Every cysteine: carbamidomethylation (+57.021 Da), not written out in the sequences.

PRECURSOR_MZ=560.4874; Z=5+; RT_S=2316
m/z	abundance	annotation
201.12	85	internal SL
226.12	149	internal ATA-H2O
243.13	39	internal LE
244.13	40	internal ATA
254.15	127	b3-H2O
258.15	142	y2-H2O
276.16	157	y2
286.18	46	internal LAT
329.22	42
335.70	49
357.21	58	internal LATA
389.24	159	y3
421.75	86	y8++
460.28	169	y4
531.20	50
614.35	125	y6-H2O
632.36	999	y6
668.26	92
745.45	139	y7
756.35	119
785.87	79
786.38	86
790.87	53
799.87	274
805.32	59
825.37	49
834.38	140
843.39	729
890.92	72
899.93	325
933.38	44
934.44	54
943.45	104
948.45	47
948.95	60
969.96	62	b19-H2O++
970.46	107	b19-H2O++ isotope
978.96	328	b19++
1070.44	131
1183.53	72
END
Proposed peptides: {"ASLSSSQLLHQHHTGAGEDPLATALEK": "60%"}
Measured neutral mass: 2797.401 Da

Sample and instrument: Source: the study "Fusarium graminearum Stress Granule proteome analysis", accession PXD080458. Sample source (organism): Fusarium graminearum. The sample: extract: stress granule-enriched fraction. The protease used was trypsin. For these measurements the instrument was Q Exactive.